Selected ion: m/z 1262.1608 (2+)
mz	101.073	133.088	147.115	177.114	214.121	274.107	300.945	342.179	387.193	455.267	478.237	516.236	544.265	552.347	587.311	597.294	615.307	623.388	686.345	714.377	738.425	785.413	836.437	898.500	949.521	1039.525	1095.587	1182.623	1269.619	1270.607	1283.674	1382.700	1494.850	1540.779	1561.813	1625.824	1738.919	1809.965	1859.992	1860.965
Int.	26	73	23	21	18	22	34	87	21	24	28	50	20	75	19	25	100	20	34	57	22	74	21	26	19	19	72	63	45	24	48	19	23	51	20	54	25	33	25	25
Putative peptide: ASDIEVVAINDLTSPDM[+31.9898]LAYLLK, probability 85%
PTMs: dioxidation on M17
Precursor mass error: +9.7 ppm
Backbone bonds with an ion: 11 of 22
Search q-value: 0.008
Observed mass: 2522.307 Da
Order not shown by the fragments: A1-D3, N10-L12, P15-L22
Interpreted peaks:
* 615.307 = b6
* 785.413 = b8
* 1095.587 = y9
* 1182.623 = y10
* 714.377 = b7
* 1625.824 = y14
* 516.236 = b5
* 1283.674 = y11
* 1809.965 = y16
* 898.500 = b9
* 597.294 = b6-H2O
* 1738.919 = y15
* 147.115 = y1
* 274.107 = b3
* 387.193 = b4
* 587.311 = a6

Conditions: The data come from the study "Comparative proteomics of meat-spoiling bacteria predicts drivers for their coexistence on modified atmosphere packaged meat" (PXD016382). Sample details: material: bacterial cells; medium: meat simulation medium; time: exponential growth phase. Protease: trypsin. The measurements used Q Exactive HF-X as the mass spectrometer and HCD for fragmentation.